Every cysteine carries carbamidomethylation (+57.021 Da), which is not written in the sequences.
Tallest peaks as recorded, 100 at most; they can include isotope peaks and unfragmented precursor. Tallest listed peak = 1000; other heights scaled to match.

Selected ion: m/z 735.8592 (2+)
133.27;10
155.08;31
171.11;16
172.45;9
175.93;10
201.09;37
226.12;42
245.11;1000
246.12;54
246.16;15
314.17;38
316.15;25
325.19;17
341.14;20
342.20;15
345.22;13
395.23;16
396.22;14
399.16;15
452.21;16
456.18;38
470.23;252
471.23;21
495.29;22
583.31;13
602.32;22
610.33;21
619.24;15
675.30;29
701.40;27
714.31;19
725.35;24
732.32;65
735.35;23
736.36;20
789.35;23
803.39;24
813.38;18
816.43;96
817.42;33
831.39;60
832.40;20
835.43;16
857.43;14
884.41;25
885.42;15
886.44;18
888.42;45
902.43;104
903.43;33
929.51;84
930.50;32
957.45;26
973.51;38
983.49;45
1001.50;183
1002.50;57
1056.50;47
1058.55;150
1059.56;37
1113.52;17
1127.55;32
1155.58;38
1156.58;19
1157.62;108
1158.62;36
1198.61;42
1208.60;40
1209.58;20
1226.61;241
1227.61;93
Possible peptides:
1) VAVGPGEDYLPGAPE (confidence 99%)
Chemical formula: C66H99N15O23; Calculated monoisotopic mass: 1469.7038 Da; Error: +0.0 ppm; Intensity explained: 62%; Bond coverage: 7 of 14; From protein: cysteine-S-conjugate beta-lyase (patB, A0A0D8FX10); Position in protein: 348-362; Measured neutral mass: 1469.704 Da
Annotation: 155.08 is int GP, 171.11 is b2+, 226.12 is int PGA, 245.11 is y2+, 246.12 is y2+ isotope, 316.15 is y3+, 325.19 is int AVGP, 341.14 is int GPGE, 399.16 is int PGED, 452.21 is y5-H2O+, 470.23 is y5+, 471.23 is y5+ isotope, 583.31 is y6+, 610.33 is b7+, 675.30 is int PGEDYL, 725.35 is b8+, 888.42 is b9+, 973.51 is a10+, 983.49 is b10-H2O+, 1001.50 is b10+, 1002.50 is b10+ isotope, 1155.58 is b12+, 1156.58 is b12+ isotope, 1198.61 is a13+, 1208.60 is b13-H2O+, 1226.61 is b13+, 1227.61 is b13+ isotope

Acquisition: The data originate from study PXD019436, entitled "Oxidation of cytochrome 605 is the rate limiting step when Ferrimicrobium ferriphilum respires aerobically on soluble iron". The analysed material came from Ferrimicrobium acidiphilum DSM 19497. Sample details: strain: DSM 19497; material: cells. The peptides result from digestion with trypsin. Instrument: Orbitrap Fusion; fragmentation: HCD.